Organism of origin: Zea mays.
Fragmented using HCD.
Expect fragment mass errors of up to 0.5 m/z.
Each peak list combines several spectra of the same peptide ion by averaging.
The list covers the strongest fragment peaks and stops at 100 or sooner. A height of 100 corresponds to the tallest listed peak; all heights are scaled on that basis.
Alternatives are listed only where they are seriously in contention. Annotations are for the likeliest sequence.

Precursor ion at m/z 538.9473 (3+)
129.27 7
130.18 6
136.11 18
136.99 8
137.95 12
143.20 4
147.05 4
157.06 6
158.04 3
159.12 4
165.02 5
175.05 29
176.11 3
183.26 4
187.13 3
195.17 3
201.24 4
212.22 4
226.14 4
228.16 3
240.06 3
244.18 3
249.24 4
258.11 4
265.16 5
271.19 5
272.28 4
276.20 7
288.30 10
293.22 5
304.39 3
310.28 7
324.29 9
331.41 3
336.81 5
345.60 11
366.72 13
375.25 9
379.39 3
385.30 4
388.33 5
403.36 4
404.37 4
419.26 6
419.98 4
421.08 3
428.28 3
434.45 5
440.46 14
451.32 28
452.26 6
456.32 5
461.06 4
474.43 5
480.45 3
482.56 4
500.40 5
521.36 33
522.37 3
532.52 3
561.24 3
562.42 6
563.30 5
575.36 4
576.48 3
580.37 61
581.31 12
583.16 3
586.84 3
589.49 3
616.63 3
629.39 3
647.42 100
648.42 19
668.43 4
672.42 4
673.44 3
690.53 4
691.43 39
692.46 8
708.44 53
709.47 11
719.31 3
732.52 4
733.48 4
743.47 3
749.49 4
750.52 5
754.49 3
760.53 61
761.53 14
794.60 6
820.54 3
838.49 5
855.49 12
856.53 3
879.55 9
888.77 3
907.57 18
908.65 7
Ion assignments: Y immonium 136.11, y_1 175.05, y_2 288.30, b_5 2+ 324.29, b_3 419.26, y_3 451.32, y_3 iso1 452.26, y_4 580.37, y_4 iso1 581.31, b_5-H2O 629.39, b_5 647.42, b_5 iso1 648.42, y_5-NH3 691.43, y_5-NH3 iso1 692.46, y_5 708.44, y_5 iso1 709.47, b_6 760.53, b_6 iso1 761.53, y_6 855.49, y_6 iso1 856.53, b_7 907.57, b_7 iso1 908.65
Call: FDRLDIFQEYIR
Posterior probability: 99%
Other contenders: none found
Modifications: none | Elemental formula: C75H111N19O21 | Matched intensity: 57% | Residues whose order the peaks leave open: F1-R3, L4-D5